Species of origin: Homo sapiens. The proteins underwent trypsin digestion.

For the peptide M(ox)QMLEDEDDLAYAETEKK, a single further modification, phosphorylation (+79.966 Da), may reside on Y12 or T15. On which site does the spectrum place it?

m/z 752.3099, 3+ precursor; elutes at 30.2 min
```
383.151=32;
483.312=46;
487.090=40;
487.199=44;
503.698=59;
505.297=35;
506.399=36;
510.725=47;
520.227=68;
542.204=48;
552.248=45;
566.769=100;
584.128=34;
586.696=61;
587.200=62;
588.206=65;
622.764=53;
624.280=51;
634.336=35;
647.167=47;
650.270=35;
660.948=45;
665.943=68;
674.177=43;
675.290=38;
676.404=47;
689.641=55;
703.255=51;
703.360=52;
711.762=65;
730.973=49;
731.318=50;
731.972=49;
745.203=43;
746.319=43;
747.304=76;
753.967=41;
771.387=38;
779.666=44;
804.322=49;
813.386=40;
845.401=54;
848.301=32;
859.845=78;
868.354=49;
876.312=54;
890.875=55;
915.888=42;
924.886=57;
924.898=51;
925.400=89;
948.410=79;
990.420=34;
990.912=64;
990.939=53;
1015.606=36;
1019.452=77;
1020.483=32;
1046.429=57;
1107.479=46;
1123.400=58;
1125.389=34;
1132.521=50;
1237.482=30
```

On the basis of y(4)+ at 505.297 and y(5)+ at 634.336, the site that fits is Y12, not T15. The residue carrying it is Y12: M(ox)QMLEDEDDLAY(ph)AETEKK.

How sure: probable, 90%
Next best: MQM(ox)LEDEDDLAY(ph)AETEKK (outside chance, 10%)
Marked peaks for the first candidate:
566.769,y(9)++
925.400,y(15)++ isotope
948.410,y(7)+
859.845,y(14)-NH3++
1019.452,y(8)+
520.227,b(4)+
1123.400,b(9)+
876.312,b(7)-NH3+
624.280,y(10)++
924.898,y(15)++
1132.521,y(9)+
868.354,y(14)++
730.973,precursor-CH4SO+++
746.319,y(12)++
915.888,y(15)-H2O++
634.336,y(5)+
505.297,y(4)+
990.420,y(16)++